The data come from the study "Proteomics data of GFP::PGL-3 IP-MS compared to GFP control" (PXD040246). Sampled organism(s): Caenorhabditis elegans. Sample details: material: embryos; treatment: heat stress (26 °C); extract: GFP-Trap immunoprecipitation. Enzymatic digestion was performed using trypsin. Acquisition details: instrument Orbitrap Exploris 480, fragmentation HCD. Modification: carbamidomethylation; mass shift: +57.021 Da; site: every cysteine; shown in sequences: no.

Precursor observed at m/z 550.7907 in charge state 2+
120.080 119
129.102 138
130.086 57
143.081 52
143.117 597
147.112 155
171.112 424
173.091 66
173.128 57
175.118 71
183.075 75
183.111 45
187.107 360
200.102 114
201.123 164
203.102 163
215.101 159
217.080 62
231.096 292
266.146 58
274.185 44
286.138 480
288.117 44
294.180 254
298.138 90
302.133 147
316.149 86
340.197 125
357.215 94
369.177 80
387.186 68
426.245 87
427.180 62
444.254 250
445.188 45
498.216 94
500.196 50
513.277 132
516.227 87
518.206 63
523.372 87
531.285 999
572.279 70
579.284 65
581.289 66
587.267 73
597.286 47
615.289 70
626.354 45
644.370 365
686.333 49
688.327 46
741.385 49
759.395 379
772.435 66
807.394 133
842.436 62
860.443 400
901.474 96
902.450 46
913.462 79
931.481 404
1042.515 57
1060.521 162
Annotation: y1 +K (147.112) | y2 +F (294.180) | y6 (772.435) | y7 +E (901.474) | b2 +AQ (200.102) | b5 +EHI (579.284) | b7 +ID (807.394) | y1-H2O (129.102) | y1-NH3 (130.086) | b2-NH3 (183.075) | immonium F (120.080)
Candidate peptides:
1. AQEHIIDFK, probable
Mods: none
Formula: C50H77N13O15
Calculated mass: 1099.5662 Da
Mass error: +0.6 ppm
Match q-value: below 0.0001
From protein: PH domain-containing protein (tbc-2, Q23419)
Position in protein: 864-872
Species: Caenorhabditis elegans